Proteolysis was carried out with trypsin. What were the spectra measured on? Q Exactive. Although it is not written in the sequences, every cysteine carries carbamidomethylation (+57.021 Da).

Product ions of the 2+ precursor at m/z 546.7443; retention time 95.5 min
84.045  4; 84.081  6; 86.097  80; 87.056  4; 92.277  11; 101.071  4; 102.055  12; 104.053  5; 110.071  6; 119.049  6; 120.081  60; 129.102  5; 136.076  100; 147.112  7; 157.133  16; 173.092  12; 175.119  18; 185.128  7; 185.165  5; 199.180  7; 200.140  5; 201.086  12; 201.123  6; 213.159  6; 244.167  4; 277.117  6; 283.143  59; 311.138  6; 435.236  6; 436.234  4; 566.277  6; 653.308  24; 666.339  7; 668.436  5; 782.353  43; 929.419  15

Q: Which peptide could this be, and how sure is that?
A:
1. YFESMPYR (firm)

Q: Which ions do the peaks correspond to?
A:
m/z 175.119: y1 +R
m/z 435.236: y3 +PY
m/z 566.277: y4 +M
m/z 653.308: y5 +S
m/z 782.353: y6 +E
m/z 929.419: y7 +F
m/z 311.138: b2 +YF
m/z 283.143: a2
m/z 277.117: int FE
m/z 84.045: immonium E-H2O
m/z 102.055: immonium E
m/z 104.053: immonium M
m/z 120.081: immonium F
m/z 136.076: immonium Y

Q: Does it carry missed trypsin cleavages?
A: No missed cleavages.